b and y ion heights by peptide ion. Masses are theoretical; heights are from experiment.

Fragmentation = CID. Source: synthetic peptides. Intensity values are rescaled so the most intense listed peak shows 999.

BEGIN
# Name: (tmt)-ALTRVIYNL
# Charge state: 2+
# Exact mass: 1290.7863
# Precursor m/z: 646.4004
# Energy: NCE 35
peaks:
246.145;10 [y2]
301.207;60 [b1]
336.224;80 [b4^2]
385.758;40 [b5^2]
409.208;20 [y3]
414.291;50 [b2]
442.300;60 [b6^2]
515.339;50 [b3]
523.832;100 [b7^2]
580.853;999 [b8^2]
671.440;20 [b4]
770.509;20 [b5]
777.462;20 [y6]
878.509;60 [y7]
883.593;60 [b6]
991.594;90 [y8]
1046.656;40 [b7]
END

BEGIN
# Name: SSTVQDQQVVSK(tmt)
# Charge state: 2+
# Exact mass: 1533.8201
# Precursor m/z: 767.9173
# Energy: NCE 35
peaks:
375.187;75 [b4]
376.276;343 [y1]
463.308;999 [y2]
503.246;60 [b5]
516.798;30 [y7^2]
562.376;865 [y3]
580.827;224 [y8^2]
618.273;149 [b6]
630.361;179 [y9^2]
661.445;328 [y4]
680.885;209 [y10^2]
724.401;268 [y11^2]
746.332;656 [b7]
789.503;209 [y5]
874.390;89 [b8]
917.562;194 [y6]
973.458;283 [b9]
1032.589;283 [y7]
1072.527;268 [b10]
1159.559;89 [b11]
1160.647;343 [y8]
1360.763;45 [y10]
END

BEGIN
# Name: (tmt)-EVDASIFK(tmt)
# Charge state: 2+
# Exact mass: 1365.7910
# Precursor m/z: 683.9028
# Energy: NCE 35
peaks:
359.213;260 [b1]
376.276;250 [y1]
458.281;120 [b2]
523.344;310 [y2]
573.308;999 [b3]
636.428;110 [y3]
644.345;140 [b4]
723.460;190 [y4]
731.377;160 [b5]
794.497;869 [y5]
844.461;140 [b6]
909.524;250 [y6]
991.530;170 [b7]
1008.593;240 [y7]
END

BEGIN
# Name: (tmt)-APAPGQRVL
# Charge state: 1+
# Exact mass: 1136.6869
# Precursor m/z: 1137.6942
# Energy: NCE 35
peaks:
387.271;20 [y3]
398.260;60 [b2]
469.297;440 [b3]
515.330;20 [y4]
566.350;10 [b4]
572.352;20 [y5]
623.371;70 [b5]
669.404;420 [y6]
740.441;40 [y7]
751.430;210 [b6]
837.494;589 [y8]
907.531;999 [b7]
1006.600;639 [b8]
END

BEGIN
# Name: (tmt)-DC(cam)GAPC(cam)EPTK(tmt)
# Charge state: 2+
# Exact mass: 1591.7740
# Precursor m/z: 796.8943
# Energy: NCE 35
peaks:
345.197;180 [b1]
376.276;170 [y1]
477.323;80 [y2]
480.755;20 [y6^2]
505.228;80 [b2]
562.249;180 [b3]
574.376;879 [y3]
633.286;889 [b4]
703.419;70 [y4]
730.339;30 [b5]
863.449;40 [y5]
890.370;80 [b6]
960.502;999 [y6]
1019.412;619 [b7]
1031.539;70 [y7]
1088.561;100 [y8]
1116.465;20 [b8]
1217.513;70 [b9]
1248.591;140 [y9]
END

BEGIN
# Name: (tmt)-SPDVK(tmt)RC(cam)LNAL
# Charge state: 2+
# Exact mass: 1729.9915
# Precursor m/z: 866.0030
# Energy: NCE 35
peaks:
317.202;222 [b1]
414.255;20 [b2]
493.308;20 [b5^2]
529.282;999 [b3]
552.331;50 [y7^2]
571.358;101 [b6^2]
590.297;10 [y5]
601.866;747 [y8^2]
628.350;101 [b4]
651.374;131 [b7^2]
659.379;40 [y9^2]
707.916;494 [b8^2]
746.398;121 [y6]
764.937;969 [b9^2]
800.456;959 [b10^2]
985.608;81 [b5]
1103.656;121 [y7]
1141.709;20 [b6]
1202.724;928 [y8]
1301.740;40 [b7]
1317.751;30 [y9]
1414.824;404 [b8]
END

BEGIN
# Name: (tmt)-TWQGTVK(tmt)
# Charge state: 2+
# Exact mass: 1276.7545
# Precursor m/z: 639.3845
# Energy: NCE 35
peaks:
331.218;709 [b1]
376.276;999 [y1]
381.240;10 [y5^2]
474.279;100 [y6^2]
475.344;410 [y2]
517.297;549 [b2]
576.392;390 [y3]
633.413;729 [y4]
645.356;290 [b3]
702.377;230 [b4]
761.472;569 [y5]
803.425;480 [b5]
902.493;519 [b6]
947.551;969 [y6]
END

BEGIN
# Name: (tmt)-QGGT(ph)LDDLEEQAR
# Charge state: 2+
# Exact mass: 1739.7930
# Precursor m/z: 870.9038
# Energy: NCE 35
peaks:
358.229;150 [b1]
373.196;10 [y6^2]
374.215;90 [y3]
415.250;90 [b2]
472.272;150 [b3]
488.223;30 [y8^2]
503.257;270 [y4]
544.765;40 [y9^2]
632.300;120 [y5]
653.286;170 [b4]
663.782;30 [y11^2]
692.293;80 [y12^2]
745.384;999 [y6]
766.370;100 [b5]
860.411;549 [y7]
881.397;230 [b6]
975.438;290 [y8]
996.424;440 [b7]
1088.522;889 [y9]
1109.508;110 [b8]
1238.550;130 [b9]
1269.536;110 [y10]
1326.557;40 [y11]
1367.593;90 [b10]
1383.579;140 [y12]
1495.651;40 [b11]
1566.689;70 [b12]
END

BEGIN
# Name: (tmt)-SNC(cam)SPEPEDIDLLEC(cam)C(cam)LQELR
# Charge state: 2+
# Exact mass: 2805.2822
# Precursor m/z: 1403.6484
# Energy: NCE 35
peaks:
431.245;30 [b2]
545.304;30 [y4]
591.276;120 [b3]
658.388;20 [y5]
678.308;240 [b4]
775.361;20 [b5]
818.419;50 [y6]
903.424;30 [y14^2]
904.403;539 [b6]
978.450;300 [y7]
1001.456;40 [b7]
1064.998;10 [y17^2]
1107.492;200 [y8]
1108.514;90 [y18^2]
1130.499;160 [b8]
1220.576;170 [y9]
1245.526;889 [b9]
1333.660;999 [y10]
1358.610;200 [b10]
1448.687;180 [y11]
1473.636;569 [b11]
1561.771;779 [y12]
1586.721;100 [b12]
1676.798;160 [y13]
1699.805;110 [b13]
1805.841;20 [y14]
1828.847;120 [b14]
1902.894;490 [y15]
1988.878;20 [b15]
END

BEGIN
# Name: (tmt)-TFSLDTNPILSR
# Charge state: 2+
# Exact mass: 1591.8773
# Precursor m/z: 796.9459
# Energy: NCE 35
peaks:
262.151;60 [y2]
331.218;410 [b1]
375.235;90 [y3]
458.248;40 [y8^2]
478.286;340 [b2]
488.319;20 [y4]
558.306;10 [y10^2]
565.318;569 [b3]
585.372;589 [y5]
631.841;30 [y11^2]
678.402;529 [b4]
699.415;140 [y6]
800.462;250 [y7]
894.477;170 [b6]
915.489;430 [y8]
1008.520;999 [b7]
1028.573;270 [y9]
1105.573;20 [b8]
1115.605;529 [y10]
1218.657;280 [b9]
1262.674;480 [y11]
1331.741;90 [b10]
1418.773;100 [b11]
END

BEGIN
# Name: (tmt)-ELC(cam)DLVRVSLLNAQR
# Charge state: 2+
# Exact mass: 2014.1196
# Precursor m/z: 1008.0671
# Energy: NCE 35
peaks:
359.213;140 [b1]
374.215;20 [y3]
472.297;80 [b2]
488.258;20 [y4]
558.308;20 [b7^2]
578.352;30 [y10^2]
601.342;50 [y5]
632.328;90 [b3]
634.893;210 [y11^2]
651.358;40 [b9^2]
692.407;60 [y12^2]
707.900;20 [b10^2]
714.426;60 [y6]
747.354;999 [b4]
764.442;140 [b11^2]
772.422;90 [y13^2]
801.458;160 [y7]
821.463;190 [b12^2]
828.964;899 [y14^2]
856.982;110 [b13^2]
860.439;130 [b5]
900.526;250 [y8]
921.011;500 [b14^2]
959.507;150 [b6]
1056.627;40 [y9]
1115.608;90 [b7]
1155.696;40 [y10]
1214.677;40 [b8]
1268.780;370 [y11]
1301.708;30 [b9]
1383.807;30 [y12]
1414.793;20 [b10]
1527.877;60 [b11]
1641.920;60 [b12]
1656.921;30 [y14]
1712.957;40 [b13]
1841.015;180 [b14]
END